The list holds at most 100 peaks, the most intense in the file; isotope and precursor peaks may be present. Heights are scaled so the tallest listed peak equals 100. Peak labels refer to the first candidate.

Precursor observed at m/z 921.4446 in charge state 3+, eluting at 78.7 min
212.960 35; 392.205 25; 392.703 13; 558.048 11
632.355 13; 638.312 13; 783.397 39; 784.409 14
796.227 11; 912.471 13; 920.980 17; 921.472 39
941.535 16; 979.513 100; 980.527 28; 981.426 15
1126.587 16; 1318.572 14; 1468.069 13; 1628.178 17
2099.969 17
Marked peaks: 783.397 = y7, 392.205 = y7++, 979.513 = y9 +PV, 1126.587 = y10 +F, 638.312 = b5, 392.703 = y7++ iso1
Rank 1: IVDFYPEDNNSLQTFPVPPAEVDR (confidence 0.60)

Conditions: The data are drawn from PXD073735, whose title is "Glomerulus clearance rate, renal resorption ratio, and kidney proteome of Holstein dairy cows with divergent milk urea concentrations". The sample is from Bos taurus. Protein cleavage by trypsin. Mass spectrometer: Q Exactive HF.